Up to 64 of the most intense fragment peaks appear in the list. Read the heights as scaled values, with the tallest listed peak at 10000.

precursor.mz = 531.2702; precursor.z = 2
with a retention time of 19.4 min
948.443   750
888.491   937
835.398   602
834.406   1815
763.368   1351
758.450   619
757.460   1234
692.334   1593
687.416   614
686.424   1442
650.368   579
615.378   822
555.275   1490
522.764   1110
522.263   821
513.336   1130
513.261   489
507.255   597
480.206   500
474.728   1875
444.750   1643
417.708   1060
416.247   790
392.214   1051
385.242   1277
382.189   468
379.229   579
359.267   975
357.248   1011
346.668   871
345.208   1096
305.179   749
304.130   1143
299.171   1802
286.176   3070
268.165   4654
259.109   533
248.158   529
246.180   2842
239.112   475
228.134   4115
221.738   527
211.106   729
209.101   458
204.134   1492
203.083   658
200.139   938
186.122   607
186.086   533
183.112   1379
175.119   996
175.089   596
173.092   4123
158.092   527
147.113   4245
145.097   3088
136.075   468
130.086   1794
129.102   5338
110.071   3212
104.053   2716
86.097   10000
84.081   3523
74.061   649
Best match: LNAAHYSTGK
Assignment confidence: 99%
Also possible: none
Modifications: none; Molecular formula: C46H72N14O15; Mass error: -4.1 ppm; Explained intensity: 56%; Bonds covered: 9 of 9; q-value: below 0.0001; Residues whose order the peaks leave open: none
Fragment ions:
948.443   750 [y9+]
888.491   937 [?]
835.398   602 [?]
834.406   1815 [y8+]
763.368   1351 [y7+]
758.450   619 [?]
757.460   1234 [?]
692.334   1593 [y6+]
687.416   614 [?]
686.424   1442 [?]
650.368   579 [?]
615.378   822 [?]
555.275   1490 [y5+]
522.764   1110 [p-NH3++]
522.263   821 [p-H2O++]
513.336   1130 [?]
513.261   489 [?]
507.255   597 [?]
480.206   500 [?]
474.728   1875 [y9++]
444.750   1643 [?]
417.708   1060 [y8++]
416.247   790 [?]
392.214   1051 [y4+]
385.242   1277 [?]
382.189   468 [y7++]
379.229   579 [?]
359.267   975 [?]
357.248   1011 [?]
346.668   871 [y6++]
345.208   1096 [?]
305.179   749 [y3+]
304.130   1143 [?]
299.171   1802 [b3+]
286.176   3070 [?]
268.165   4654 [?]
259.109   533 [?]
248.158   529 [?]
246.180   2842 [?]
239.112   475 [?]
228.134   4115 [b2+]
221.738   527 [?]
211.106   729 [b2-NH3+]
209.101   458 [int AH]
204.134   1492 [y2+]
203.083   658 [?]
200.139   938 [a2+]
186.122   607 [y2-H2O+]
186.086   533 [int NA]
183.112   1379 [?]
175.119   996 [?]
175.089   596 [?]
173.092   4123 [?]
158.092   527 [int NA-CO]
147.113   4245 [y1+]
145.097   3088 [?]
136.075   468 [Y immonium]
130.086   1794 [y1-NH3+]
129.102   5338 [y1-H2O+]
110.071   3212 [H immonium]
104.053   2716 [?]
86.097   10000 [L/I immonium]
84.081   3523 [K-NH3 immonium]
74.061   649 [T immonium]

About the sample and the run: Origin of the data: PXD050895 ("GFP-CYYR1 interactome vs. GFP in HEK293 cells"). Material from Homo sapiens was analysed. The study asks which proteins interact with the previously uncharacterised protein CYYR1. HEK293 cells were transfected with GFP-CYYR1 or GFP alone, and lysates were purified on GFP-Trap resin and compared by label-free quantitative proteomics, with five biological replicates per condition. Conditions of this sample: strain: HEK293; material: cell lysate; extract: GFP-Trap affinity pull-down. Proteins were subjected to digestion with trypsin. The spectra come from Q Exactive HF-X, and fragmentation was by HCD.